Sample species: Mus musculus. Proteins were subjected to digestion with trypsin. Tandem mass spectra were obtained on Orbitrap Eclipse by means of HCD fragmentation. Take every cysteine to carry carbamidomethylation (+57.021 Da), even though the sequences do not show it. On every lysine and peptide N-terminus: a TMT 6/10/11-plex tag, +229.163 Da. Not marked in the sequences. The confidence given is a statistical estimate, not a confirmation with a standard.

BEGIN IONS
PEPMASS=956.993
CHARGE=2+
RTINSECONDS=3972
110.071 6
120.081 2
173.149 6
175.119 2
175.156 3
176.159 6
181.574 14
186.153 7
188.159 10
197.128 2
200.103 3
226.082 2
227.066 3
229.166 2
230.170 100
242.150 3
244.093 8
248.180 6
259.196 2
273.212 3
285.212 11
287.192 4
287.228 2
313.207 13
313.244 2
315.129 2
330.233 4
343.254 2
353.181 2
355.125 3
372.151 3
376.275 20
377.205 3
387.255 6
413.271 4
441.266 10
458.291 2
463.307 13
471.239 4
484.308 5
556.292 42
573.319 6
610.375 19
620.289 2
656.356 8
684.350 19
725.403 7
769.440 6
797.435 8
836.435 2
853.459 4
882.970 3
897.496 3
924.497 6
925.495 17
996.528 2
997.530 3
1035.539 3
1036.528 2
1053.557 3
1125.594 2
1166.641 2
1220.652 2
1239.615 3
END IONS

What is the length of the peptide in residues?
12 residues long.

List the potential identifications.
M[Oxidation]QDQLQAQDFSK
Match probability: 0.99

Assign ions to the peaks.
- whole tag, 230.170
- b3-CH4SO, 556.292
- y1, 376.275
- y3, 610.375
- b4-CH4SO, 684.350
- b6-CH4SO, 925.495
- y2, 463.307
- b2-CH4SO, 441.266
- b5-CH4SO, 797.435
- y4, 725.403
- y6, 924.497
- y5, 853.459
- b9-CH4SO, 1239.615
- b1, 377.205
- b7-CH4SO iso1, 997.530
- y7-NH3, 1035.539
- b7-CH4SO, 996.528
- y5-NH3, 836.435
- b3, 620.289
- imm F, 120.081

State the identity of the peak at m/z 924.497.
It is y6 at m/z 924.497: the last 6 residues (AQDFSK), charge 1+.

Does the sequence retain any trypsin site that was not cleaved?
Count: 0.

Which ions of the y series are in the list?
y1, y2, y3, y4, y5 and y6.

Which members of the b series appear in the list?
b1 and b3.